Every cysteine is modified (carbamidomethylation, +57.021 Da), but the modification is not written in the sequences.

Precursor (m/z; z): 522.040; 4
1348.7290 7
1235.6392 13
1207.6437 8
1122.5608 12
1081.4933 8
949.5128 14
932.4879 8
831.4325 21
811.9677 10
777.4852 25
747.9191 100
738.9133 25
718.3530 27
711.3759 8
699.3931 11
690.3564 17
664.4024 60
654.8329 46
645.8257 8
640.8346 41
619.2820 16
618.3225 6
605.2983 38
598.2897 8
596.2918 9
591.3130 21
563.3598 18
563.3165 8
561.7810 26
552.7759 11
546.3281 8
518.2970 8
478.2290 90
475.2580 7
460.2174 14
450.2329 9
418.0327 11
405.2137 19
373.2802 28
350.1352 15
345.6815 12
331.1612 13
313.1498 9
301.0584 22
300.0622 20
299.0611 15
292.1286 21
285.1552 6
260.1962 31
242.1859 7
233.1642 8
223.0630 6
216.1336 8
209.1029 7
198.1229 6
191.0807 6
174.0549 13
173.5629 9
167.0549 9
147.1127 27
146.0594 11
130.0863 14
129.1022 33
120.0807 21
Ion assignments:
| m/z | ion |
|---|---|
| 147.1127 | y1 |
| 260.1962 | y2 |
| 373.2802 | y3 |
| 563.3598 | y4 |
| 664.4024 | y5 |
| 777.4852 | y6 |
| 699.3931 | y11^2 |
| 747.9191 | y12^2 |
| 216.1336 | b2 |
| 331.1612 | b3 |
| 478.2290 | b4 |
| 591.3130 | b5 |
| 1122.5608 | b9 |
| 561.7810 | b9^2 |
| 605.2983 | b10^2 |
| 654.8329 | b11^2 |
| 711.3759 | b12^2 |
| 129.1022 | y1-H2O |
| 130.0863 | y1-NH3 |
| 242.1859 | y2-H2O |
| 546.3281 | y4-NH3 |
| 738.9133 | y12-H2O^2 |
| 198.1229 | b2-H2O |
| 313.1498 | b3-H2O |
| 460.2174 | b4-H2O |
| 552.7759 | b9-H2O^2 |
| 596.2918 | b10-H2O^2 |
| 645.8257 | b11-H2O^2 |
| 450.2329 | a4 |
| 563.3165 | a5 |
| 292.1286 | internal TW(+3.99) |
| 350.1352 | internal SDF |
| 405.2137 | internal LTW(+3.99) |
| 518.2970 | internal LTW(+3.99)L |
| 619.2820 | internal PYRDS |
| 718.3530 | internal PYRDSV |
| 120.0807 | F immonium |
Rank 1: KSDFIPYRDSVLTW(+3.99)LLK
Estimated probability: 0.90
PTMs: oxidation to kynurenine on W14
Theoretical neutral mass: 2084.1306 Da
Intensity explained: 72%
Cleavages seen: 13 of 16
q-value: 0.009
Source protein: Kinesin-like protein KIF1C (KIF1C, O43896)
Taxon: Homo sapiens
Precursor neutral mass: 2084.131 Da

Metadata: The material is from Homo sapiens. The sample: material: purified recombinant KIF1C-GFP; treatment: none (KIF1C alone); salt: 150 mM NaCl. The proteins had been digested by trypsin. Instrument: Orbitrap Fusion.